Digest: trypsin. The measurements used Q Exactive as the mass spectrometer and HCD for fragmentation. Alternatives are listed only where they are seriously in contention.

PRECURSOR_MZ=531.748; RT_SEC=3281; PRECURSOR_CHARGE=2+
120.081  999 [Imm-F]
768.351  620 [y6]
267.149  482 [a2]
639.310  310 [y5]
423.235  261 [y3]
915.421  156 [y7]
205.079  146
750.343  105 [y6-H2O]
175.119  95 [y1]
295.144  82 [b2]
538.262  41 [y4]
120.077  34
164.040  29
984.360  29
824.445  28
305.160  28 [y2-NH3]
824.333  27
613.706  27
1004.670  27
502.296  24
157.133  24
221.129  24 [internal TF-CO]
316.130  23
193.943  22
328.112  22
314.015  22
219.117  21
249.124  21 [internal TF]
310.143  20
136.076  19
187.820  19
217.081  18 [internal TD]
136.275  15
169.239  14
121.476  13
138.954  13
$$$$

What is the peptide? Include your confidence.
FFETDTFR
Estimated probability: 0.99
Competing matches: none found

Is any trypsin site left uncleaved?
Count: 0.

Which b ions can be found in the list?
b2.

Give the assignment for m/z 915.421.
m/z: 915.421 | Ion: y7 | Description: the last 7 residues (FETDTFR), charge 1+